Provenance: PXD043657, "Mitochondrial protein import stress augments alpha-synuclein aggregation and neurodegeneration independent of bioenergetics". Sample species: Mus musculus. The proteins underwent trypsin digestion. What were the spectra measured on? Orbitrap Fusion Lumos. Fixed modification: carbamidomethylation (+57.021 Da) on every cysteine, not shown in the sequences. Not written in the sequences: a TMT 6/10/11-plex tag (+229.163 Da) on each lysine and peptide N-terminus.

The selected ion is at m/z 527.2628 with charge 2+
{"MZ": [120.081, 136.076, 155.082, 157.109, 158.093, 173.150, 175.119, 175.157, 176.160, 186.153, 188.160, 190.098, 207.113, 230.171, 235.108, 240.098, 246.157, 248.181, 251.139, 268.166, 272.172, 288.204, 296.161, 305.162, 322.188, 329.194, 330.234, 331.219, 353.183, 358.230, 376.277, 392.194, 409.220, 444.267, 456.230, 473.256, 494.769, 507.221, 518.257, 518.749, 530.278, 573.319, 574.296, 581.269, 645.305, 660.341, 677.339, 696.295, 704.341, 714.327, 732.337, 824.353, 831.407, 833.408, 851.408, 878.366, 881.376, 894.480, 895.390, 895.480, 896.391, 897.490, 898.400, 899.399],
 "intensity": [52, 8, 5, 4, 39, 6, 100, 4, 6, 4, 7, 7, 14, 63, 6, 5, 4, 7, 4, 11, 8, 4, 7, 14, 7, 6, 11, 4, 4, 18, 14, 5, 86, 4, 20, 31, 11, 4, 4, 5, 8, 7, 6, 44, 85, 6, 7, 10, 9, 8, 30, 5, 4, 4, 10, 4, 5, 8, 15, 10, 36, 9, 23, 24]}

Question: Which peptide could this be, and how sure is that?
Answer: QDGDSFR (0.99)

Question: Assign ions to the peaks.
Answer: imm. F (120.081), y1-H2O (157.109), y1-NH3 (158.093), y1 (175.119), internal-SF-CO (207.113), whole tag (230.171), internal-SF (235.108), y2-NH3 (305.162), y2 (322.188), a1 (330.234), b1 (358.230), y3-NH3 (392.194), y3 (409.220), b2-NH3 (456.230), b2 (473.256), y4-NH3 (507.221), prec-H2O^2 (518.257), prec-NH3^2 (518.749), b3 (530.278), y5 (581.269), b4 (645.305), y6 (696.295), a5 (704.341), b5-H2O (714.327), b5 (732.337)

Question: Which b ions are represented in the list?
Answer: b1, b2, b3, b4 and b5.

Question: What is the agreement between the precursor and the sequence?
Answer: m/z calculated: 527.2618. Resulting error: +2.0 ppm.

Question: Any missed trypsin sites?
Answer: No site was missed.